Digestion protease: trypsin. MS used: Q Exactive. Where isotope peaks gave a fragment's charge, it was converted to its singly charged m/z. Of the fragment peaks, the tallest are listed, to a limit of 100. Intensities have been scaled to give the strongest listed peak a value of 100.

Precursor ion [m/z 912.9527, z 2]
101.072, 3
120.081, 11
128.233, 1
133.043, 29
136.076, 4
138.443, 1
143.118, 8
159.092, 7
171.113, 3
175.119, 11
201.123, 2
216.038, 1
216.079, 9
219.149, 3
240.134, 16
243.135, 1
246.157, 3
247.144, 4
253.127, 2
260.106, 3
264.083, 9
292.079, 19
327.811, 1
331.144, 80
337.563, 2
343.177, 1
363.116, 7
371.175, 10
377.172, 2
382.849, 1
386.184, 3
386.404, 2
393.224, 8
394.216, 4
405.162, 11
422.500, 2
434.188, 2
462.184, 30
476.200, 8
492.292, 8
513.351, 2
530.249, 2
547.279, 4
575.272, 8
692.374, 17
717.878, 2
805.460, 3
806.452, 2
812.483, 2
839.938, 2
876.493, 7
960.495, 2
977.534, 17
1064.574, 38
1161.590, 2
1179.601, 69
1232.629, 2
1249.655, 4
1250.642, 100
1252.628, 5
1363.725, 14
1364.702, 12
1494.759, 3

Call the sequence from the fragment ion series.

The precursor at m/z 912.9527, charge 2+, has a neutral mass of 1823.891 Da.

y series (read from the C-terminus; start 19.018, water plus a proton):
y1 175.119: +156.101 = R
y2 246.157: +71.038 = A
y3 393.224: +147.067 = F
y4 492.292: +99.068 = V
y6 692.374: +200.082 = a gap that may be A + E (this step gives no order)
y7 805.460: +113.086 = L/I
y8 876.493: +71.033 = A
y9 977.534: +101.041 = T
y10 1064.574: +87.040 = S
y11 1179.601: +115.027 = possibly D
y12 1250.642: +71.041 = A
y13 1363.725: +113.083 = L/I
y14 1494.759: +131.034 = M
MH+ minus the last y ion: 330.14 = a gap (residues unknown)

b series from the N-terminal end, starting value H+ (1.007):
b2 171.113: +170.106 = a gap that may be A + V, or G + L/I (this step gives no order)
b3 331.144: +160.031 = C(+57.02)
b4 462.184: +131.040 = M
b5 575.272: +113.088 = L/I

Putting the steps together: (170.106 Da)C[Carbamidomethyl]MLA(115.027 Da)STAL(200.082 Da)VFAR. This is not a full sequence. Any L could be I.

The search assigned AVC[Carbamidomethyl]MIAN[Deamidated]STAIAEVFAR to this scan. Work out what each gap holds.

170.106: AV, 170.106 by calculation
115.027: N[Deamidated], 115.027 by calculation
200.082: AE, 200.080 by calculation
Calculated mass 1823.891 Da; observed 1823.891 Da.

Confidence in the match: confident
Labelled peaks: 1250.642 y12 | 331.144 b3 | 1179.601 y11 | 1064.574 y10 | 462.184 b4 | 133.043 C(cam) immonium | 292.079 int C[Carbamidomethyl]M | 977.534 y9 | 692.374 y6 | 1363.725 y13 | 405.162 int C[Carbamidomethyl]MI | 175.119 y1 | 120.081 F immonium | 264.083 int C[Carbamidomethyl]M-CO | 492.292 y4 | 476.200 int C[Carbamidomethyl]MIA | 575.272 b5 | 393.224 y3 | 143.118 a2 | 876.493 y8 | 247.144 int VF | 171.113 b2 | 1494.759 y14 | 246.157 y2 | 219.149 int VF-CO | 805.460 y7 | 260.106 int VC[Carbamidomethyl] | 1232.629 y12-H2O | 1161.590 y11-H2O | 434.188 a4